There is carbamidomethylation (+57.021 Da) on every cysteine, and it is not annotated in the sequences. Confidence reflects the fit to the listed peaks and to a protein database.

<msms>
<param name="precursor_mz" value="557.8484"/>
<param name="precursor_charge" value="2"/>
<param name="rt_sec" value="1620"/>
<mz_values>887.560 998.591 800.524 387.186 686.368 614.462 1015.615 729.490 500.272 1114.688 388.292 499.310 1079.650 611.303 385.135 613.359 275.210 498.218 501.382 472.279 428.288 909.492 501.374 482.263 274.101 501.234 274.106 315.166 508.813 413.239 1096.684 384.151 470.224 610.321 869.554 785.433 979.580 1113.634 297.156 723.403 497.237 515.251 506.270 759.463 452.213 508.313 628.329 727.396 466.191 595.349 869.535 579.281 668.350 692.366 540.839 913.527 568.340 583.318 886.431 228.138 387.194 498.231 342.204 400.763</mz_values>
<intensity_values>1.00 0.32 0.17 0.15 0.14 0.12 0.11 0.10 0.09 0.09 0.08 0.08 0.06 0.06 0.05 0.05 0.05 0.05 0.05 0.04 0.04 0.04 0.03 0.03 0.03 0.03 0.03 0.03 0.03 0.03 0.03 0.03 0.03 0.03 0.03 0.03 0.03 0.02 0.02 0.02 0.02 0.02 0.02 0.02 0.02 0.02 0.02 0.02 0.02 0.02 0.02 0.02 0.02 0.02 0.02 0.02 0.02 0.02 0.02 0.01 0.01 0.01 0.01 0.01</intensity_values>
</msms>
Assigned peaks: y2 275.210 | y3 388.292 | y4 501.374 | y5 614.462 | y6 729.490 | y7 800.524 | y7(2+) 400.763 | y8 887.560 | y9 1015.615 | y9(2+) 508.313 | b2 228.138 | b3 315.166 | b5 501.234 | b7 727.396 | y8-H2O 869.554 | y9-NH3 998.591 | y9-H2O(2+) 499.310 | b3-H2O 297.156 | prec 1114.688 | internal SAD 274.106 | internal DLI 342.204 | internal SADL 387.186 | internal ADLI 413.239
Match: VQSADLILKK
Probability correct: 99%
Mods: none; Chemical formula: C50H91N13O15; Monoisotopic mass: 1113.6758 Da; Precursor error: +5.8 ppm; Bonds covered: 8 of 9; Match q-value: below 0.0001; Observed mass: 1113.682 Da; Stretches of unproven order: none

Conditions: Taxonomy: Chryseobacterium nematophagum. The sample: material: culture supernatant (secreted proteins); time: overnight culture; extract: TCA precipitation. The proteins had been digested by trypsin. Spectra were acquired on timsTOF HT.